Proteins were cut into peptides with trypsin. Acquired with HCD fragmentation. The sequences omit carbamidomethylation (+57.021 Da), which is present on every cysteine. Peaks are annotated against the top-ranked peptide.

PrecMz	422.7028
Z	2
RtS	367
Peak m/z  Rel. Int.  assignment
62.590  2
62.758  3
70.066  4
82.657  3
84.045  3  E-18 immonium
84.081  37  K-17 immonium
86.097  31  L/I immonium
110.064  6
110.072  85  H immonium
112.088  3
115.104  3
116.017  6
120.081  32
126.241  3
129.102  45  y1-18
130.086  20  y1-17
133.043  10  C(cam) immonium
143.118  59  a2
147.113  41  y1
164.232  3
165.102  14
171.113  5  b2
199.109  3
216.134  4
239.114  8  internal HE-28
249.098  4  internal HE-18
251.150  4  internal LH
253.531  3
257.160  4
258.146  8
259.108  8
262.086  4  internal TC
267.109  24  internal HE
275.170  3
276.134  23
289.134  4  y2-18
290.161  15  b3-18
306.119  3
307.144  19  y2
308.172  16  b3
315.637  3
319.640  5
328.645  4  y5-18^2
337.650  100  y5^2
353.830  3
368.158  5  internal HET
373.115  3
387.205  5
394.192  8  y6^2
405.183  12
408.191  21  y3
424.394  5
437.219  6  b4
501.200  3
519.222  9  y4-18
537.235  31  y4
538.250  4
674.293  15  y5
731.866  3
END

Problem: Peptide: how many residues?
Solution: 7 residues.

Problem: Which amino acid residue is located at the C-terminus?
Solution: Lysine, symbol K.

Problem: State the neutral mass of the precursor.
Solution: The neutral mass is 843.391 Da, from (m/z − 1.00728) × 2.

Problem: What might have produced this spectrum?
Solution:
#1 GLHETCK: near certain, 99%

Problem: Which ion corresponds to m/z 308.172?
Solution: m/z 308.172 represents b3, namely the first 3 residues (GLH), charge 1+.

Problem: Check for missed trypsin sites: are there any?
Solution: None present.